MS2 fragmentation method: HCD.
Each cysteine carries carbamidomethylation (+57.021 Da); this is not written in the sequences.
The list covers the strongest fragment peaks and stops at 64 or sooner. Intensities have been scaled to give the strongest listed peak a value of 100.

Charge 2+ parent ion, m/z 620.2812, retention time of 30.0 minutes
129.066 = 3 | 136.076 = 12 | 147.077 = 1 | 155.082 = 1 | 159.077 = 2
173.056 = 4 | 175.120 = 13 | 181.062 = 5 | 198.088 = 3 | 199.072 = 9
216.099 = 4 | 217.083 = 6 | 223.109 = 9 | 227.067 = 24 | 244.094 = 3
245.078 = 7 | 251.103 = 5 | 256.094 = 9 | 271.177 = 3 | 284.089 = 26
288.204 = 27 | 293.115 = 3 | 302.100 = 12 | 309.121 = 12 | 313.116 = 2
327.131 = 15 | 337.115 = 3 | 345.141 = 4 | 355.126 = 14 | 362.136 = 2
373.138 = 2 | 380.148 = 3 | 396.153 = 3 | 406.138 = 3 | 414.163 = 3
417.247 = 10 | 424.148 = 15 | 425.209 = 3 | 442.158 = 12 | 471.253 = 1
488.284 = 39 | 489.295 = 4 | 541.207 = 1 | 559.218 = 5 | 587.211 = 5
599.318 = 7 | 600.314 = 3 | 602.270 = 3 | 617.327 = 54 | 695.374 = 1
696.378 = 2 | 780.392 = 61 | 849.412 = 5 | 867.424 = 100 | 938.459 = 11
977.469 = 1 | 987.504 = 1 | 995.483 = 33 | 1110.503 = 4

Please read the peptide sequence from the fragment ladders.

Precursor (2+) at m/z 620.2812: neutral mass 1238.548 Da.

Reading the y ions from the C-terminus, with water plus a proton (19.018) as the start:
y1 175.120: +156.102 = R
y2 288.204: +113.084 = L/I
y3 417.247: +129.043 = E
y4 488.284: +71.037 = A
y5 617.327: +129.043 = E
y6 780.392: +163.065 = Y
y7 867.424: +87.032 = S
y8 938.459: +71.035 = A
y9 995.483: +57.024 = G
y10 1110.503: +115.020 = D
From the last y ion to the whole peptide (MH+): 129.05 = E

In the b series, reading runs from the N-terminus and begins at a proton (1.007):
b2 245.078: +244.071 = a gap consistent with D + E, or M(+15.99) + P
b3 302.100: +57.022 = G
b4 373.138: +71.038 = A

Assigned peptide EDGASYEAEIR, theoretical mass 1238.542 Da. The ladders do not distinguish L from I.

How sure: 99%
Peaks accounted for: 867.424: y7+; 780.392: y6+; 617.327: y5+; 488.284: y4+; 995.483: y9+; 288.204: y2+; 284.089: b3-H2O+; 227.067: b2-H2O+; 355.126: b4-H2O+; 175.120: y1+; 442.158: b5-H2O+; 136.076: imm Y; 302.100: b3+; 938.459: y8+; 417.247: y3+; 223.109: int SY-CO; 599.318: y5-H2O+; 245.078: b2+; 217.083: a2+; 849.412: y7-H2O+; 251.103: int SY; 216.099: int GAS; 173.056: int DG; 345.141: a4+; 1110.503: y10+; 271.177: y2-NH3+; 198.088: int GAS-H2O; 244.094: int DGA; 425.209: y7-H2O++; 293.115: int YE; 380.148: int SYE; 129.066: int GA; 362.136: int SYE-H2O; 159.077: int AS; 373.138: b4+; 977.469: y9-H2O+; 471.253: y4-NH3+